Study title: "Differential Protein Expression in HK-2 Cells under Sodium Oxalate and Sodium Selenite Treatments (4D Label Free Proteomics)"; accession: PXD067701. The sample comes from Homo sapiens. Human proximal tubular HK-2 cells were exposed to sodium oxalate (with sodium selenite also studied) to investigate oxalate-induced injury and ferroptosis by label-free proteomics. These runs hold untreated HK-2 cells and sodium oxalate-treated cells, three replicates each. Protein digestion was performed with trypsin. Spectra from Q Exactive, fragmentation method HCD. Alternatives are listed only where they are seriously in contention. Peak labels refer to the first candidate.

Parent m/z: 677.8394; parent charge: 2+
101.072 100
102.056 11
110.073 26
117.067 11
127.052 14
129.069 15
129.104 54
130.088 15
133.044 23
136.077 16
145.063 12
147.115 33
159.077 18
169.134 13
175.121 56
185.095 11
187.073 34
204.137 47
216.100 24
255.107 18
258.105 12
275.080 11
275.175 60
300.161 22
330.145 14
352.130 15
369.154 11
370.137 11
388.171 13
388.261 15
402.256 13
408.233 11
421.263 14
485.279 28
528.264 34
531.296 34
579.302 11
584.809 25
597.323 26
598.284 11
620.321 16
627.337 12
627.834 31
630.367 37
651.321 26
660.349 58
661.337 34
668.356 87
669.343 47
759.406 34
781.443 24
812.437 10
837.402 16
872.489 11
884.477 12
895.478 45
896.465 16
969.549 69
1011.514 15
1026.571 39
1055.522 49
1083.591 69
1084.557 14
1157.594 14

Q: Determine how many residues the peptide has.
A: The peptide is 11 residues long.

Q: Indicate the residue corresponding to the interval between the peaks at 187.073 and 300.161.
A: Delta = 113.088; match: leucine or isoleucine (L/I) (residue mass 113.084).

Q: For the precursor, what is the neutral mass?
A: Mass (neutral) 1353.664 Da, computed as (m/z − 1.00728) × 2.

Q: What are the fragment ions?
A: E immonium 102.056; H immonium 110.073; C(cam) immonium 133.044; a(2) 159.077; y(1) 175.121; b(2) 187.073; b(3) 300.161; internal LC(cam)N 388.171; y(3) 402.256; y(8)^2 528.264; y(4) 531.296; y(9)^2 584.809; y(10)^2 620.321; y(5)-NH3 651.321; y(5) 668.356; y(6) 781.443; y(7) 895.478; y(8) 1055.522

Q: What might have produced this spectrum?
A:
* DALC(cam)NIHENIR [firm]

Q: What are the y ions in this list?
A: y1, y3, y4, y5, y6, y7, y8, y9 and y10.